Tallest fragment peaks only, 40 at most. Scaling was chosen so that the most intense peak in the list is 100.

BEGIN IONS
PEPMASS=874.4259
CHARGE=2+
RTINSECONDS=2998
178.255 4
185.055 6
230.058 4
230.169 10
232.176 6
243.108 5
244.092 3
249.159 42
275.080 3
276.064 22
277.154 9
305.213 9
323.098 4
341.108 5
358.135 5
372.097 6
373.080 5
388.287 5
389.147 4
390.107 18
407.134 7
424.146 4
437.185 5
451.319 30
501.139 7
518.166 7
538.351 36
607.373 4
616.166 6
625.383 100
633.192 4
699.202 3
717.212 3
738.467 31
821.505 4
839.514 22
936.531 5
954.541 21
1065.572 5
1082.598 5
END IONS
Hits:
#1 YIC[Carbamidomethyl]DNQDTISSK[TMTpro] [near certain]
Molecular formula: C67[13C]7H119N17[15N]2O27S; Calculated mass: 1746.8419 Da; Precursor error: -2.7 ppm; Share of listed intensity explained: 81%; Protein: Albumin (ALB, P02769); Protein positions: 286-297; Order taken from the database: Y1-I2, D4-N5
Fragment matches:
y1	451.319
y2	538.351
y3	625.383
y4	738.467
y5	839.514
y6	954.541
y7	1082.598
b2	277.154
b3	437.185
y3-H2O	607.373
y5-H2O	821.505
y6-H2O	936.531
y7-NH3	1065.572
a2	249.159
int NQ	243.108
int QD	244.092
int C[Carbamidomethyl]D	276.064
int DNQ	358.135
int IC[Carbamidomethyl]D	389.147
int C[Carbamidomethyl]DN	390.107
int C[Carbamidomethyl]DNQ	518.166
tag ion	305.213

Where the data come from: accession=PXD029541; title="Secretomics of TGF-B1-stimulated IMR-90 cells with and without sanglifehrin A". Organism of origin: Homo sapiens. Sample conditions: strain: IMR-90; material: lung fibroblast culture supernatant (secretome); method: TMT multiplexed, Orbitrap Fusion Lumos; extract: tryptic peptides. The protease here was trypsin.